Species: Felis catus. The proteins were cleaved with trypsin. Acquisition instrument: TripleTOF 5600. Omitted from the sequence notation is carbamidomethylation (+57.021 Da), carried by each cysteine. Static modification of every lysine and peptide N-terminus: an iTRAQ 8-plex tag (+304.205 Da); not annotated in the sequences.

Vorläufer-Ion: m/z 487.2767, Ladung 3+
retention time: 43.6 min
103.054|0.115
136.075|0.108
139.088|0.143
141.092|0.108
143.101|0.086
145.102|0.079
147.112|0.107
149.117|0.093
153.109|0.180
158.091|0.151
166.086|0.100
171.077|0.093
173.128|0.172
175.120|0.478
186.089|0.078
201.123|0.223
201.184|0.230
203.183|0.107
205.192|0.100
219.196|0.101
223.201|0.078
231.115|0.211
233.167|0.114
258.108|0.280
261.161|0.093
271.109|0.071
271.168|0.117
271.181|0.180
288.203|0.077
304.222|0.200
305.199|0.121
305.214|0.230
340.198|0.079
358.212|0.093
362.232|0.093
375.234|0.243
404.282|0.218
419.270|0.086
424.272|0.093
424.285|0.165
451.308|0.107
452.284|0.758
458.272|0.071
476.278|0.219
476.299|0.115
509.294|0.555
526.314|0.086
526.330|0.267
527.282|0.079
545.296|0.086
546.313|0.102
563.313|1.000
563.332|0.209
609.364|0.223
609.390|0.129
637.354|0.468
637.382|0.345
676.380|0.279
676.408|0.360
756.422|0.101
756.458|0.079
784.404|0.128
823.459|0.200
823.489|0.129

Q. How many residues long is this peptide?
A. Its length is 10 residues.

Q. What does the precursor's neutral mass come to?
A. Take the m/z, subtract 1.00728, multiply what remains by 3, and you get 1458.808 Da.

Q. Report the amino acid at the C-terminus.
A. Arginine [R].

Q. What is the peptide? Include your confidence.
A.
* FGQFLSTSLR	99%

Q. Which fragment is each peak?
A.
563.313	y5
452.284	b1
509.294	b2
175.120	y1
637.354	b3
676.408	y6
375.234	y3
305.214	intact tag
609.364	a3
201.123	internal-LS
476.278	y4
823.459	y7
271.181	y2-17
173.128	internal-LS-28
424.285	a1
158.091	y1-17
358.212	y3-17
261.161	internal-FL
545.296	y5-18
288.203	y2
458.272	y4-18